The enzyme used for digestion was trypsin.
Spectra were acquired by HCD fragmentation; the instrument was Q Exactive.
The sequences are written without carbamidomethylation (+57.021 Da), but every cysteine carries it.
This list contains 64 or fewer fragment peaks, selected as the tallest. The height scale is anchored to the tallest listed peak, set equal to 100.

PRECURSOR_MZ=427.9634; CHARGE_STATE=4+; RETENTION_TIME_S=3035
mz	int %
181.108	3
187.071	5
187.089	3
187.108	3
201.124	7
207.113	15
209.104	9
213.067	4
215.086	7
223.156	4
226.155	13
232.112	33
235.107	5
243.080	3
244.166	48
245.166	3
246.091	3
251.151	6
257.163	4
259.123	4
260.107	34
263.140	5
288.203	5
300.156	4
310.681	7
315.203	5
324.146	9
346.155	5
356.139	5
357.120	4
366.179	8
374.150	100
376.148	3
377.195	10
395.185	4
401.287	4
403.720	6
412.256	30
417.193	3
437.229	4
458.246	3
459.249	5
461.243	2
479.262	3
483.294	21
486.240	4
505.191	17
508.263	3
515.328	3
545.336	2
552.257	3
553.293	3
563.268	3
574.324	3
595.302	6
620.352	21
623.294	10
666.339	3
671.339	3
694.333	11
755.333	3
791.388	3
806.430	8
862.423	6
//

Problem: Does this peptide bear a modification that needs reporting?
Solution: No, none.

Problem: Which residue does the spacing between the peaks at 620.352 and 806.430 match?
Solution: With a residue mass of 186.079, tryptophan (W) matches the gap of 186.078.

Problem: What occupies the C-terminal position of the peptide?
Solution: K = lysine.

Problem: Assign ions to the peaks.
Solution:
* 244.166 = y2
* 315.203 = y3
* 412.256 = y4
* 483.294 = y5
* 620.352 = y6
* 310.681 = y6 2+
* 806.430 = y7
* 403.720 = y7 2+
* 553.293 = y10 2+
* 260.107 = b2
* 374.150 = b3
* 505.191 = b4
* 226.155 = y2-H2O
* 356.139 = b3-H2O
* 357.120 = b3-NH3
* 232.112 = a2
* 346.155 = a3
* 181.108 = internal-HA-CO
* 187.071 = internal-AD
* 209.104 = internal-HA
* 246.091 = internal-NM
* 300.156 = internal-ADL
* 324.146 = internal-WH
* 377.195 = internal-HAPA
* 395.185 = internal-WHA
* 437.229 = internal-LWH
* 552.257 = internal-DLWH

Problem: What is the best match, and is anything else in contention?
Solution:
#1 CVNMVADLWHAPAPK - 0.99